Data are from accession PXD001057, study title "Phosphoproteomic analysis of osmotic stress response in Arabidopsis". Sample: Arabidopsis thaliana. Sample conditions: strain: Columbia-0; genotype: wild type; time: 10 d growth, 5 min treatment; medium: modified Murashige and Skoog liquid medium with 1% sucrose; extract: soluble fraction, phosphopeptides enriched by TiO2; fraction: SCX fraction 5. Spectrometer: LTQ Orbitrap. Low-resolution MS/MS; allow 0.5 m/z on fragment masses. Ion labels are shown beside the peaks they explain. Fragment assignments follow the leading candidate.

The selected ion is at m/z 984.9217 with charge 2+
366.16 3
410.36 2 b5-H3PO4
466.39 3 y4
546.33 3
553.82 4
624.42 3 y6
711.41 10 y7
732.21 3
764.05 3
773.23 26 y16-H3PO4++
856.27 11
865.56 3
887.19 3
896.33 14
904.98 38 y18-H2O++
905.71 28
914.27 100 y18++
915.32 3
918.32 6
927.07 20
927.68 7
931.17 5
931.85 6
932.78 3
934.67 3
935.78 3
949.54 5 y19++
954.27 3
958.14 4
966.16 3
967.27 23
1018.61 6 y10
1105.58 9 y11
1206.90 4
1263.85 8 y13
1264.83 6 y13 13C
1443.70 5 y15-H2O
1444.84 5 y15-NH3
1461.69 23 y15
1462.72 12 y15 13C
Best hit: AAPST[Phospho]PTGTSSGYSASSGFR
Certainty: 65%
Also possible: AAPS[Phospho]TPTGTSSGYSASSGFR [30%]